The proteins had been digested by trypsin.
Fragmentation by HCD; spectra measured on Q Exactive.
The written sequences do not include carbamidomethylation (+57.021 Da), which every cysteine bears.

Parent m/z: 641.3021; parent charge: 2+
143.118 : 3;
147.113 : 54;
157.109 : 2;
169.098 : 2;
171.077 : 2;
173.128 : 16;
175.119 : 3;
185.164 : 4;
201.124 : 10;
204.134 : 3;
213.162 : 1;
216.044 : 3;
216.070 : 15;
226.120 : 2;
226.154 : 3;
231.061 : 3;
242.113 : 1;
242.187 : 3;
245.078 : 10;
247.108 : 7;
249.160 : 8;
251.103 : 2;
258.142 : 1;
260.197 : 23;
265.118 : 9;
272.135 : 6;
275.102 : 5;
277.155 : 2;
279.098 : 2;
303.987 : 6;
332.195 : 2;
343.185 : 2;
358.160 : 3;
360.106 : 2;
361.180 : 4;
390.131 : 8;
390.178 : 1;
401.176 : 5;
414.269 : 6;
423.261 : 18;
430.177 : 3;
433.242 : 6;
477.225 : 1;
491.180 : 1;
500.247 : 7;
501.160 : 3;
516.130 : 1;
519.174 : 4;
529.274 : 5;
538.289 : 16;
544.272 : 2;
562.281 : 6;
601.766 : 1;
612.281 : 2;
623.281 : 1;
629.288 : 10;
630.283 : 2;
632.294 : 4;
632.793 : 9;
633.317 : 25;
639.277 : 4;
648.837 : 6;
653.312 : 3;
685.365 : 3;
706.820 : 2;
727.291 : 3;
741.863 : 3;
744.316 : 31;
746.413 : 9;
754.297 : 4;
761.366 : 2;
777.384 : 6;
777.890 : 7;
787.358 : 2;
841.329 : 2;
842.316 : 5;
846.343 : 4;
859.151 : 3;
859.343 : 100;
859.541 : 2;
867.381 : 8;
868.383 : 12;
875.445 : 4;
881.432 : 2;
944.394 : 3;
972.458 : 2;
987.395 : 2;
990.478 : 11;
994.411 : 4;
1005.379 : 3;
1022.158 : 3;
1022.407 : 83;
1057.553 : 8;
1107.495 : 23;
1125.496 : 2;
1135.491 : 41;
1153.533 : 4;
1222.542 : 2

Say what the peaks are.
147.113 → y1 +K
260.197 → y2 +I
423.261 → y3 +Y
538.289 → y4 +D
653.312 → y5 +D
881.432 → y7 +VE
1125.496 → y9 +DE
272.135 → b2 +RD
401.176 → b3 +E
500.247 → b4 +V
629.288 → b5 +E
744.316 → b6 +D
859.343 → b7 +D
430.177 → b7++
1022.407 → b8 +Y
1135.491 → b9 +I
242.187 → y2-H2O
727.291 → b6-NH3
841.329 → b7-H2O
842.316 → b7-NH3
1005.379 → b8-NH3
994.411 → a8
1107.495 → a9
632.294 → prec-H2O++
632.793 → prec-NH3++
231.061 → internal DD
245.078 → internal DE
249.160 → internal YI-CO
251.103 → internal DY-CO
277.155 → internal YI
279.098 → internal DY
358.160 → internal EVE
360.106 → internal EDD

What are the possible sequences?
  RDEVEDDYIK [0.99]

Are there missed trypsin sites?
Number missed: 1, directly after R1.

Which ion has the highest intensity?
You are looking at b7 at m/z 859.343, which corresponds to the first 7 residues (RDEVEDD), charge 1+.